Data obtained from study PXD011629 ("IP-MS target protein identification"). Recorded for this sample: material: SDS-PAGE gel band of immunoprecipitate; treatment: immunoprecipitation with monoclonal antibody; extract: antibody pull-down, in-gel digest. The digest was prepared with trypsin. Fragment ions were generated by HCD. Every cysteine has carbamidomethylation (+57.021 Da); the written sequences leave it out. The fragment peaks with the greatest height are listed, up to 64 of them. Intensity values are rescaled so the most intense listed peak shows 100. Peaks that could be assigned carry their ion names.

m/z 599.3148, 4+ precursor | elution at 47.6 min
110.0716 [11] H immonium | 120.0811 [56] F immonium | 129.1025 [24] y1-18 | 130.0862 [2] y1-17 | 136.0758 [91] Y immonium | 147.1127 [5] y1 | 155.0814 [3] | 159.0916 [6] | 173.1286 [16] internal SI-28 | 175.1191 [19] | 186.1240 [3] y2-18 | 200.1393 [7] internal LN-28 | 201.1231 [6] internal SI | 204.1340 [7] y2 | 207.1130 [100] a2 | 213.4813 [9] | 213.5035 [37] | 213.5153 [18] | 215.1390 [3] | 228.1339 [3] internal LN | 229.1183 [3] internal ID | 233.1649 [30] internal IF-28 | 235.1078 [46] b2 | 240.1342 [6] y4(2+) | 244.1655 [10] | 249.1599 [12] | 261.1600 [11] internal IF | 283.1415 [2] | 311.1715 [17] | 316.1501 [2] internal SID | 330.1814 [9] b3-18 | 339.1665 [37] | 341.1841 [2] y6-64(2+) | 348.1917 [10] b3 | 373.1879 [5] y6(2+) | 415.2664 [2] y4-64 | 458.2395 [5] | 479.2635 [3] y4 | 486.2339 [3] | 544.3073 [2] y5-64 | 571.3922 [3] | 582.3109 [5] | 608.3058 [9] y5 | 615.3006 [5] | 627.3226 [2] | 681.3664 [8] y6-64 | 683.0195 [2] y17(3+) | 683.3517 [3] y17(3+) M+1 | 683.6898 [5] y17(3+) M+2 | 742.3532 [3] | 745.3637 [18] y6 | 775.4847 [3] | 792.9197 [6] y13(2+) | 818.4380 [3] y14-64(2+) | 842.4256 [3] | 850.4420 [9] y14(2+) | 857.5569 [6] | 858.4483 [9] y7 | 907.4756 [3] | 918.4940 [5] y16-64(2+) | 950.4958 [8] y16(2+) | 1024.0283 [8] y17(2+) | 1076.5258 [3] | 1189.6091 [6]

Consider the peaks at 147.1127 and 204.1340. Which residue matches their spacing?
The spacing of 57.0213 matches glycine (G), whose residue mass is 57.0215.

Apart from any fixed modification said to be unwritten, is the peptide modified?
Yes, the peptide carries oxidation on M17.

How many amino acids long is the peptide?
Residue count: 20.

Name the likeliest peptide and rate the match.
1) AYIFSIDEKELNILHEM[+15.9949]KGK (0.99)

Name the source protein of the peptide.
Integrin alpha-4 (ITGA4, P13612, Homo sapiens), residues 281 to 300.

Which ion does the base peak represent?
For m/z 207.1130, the assignment is a2: the first 2 residues (AY), charge 1+, minus CO.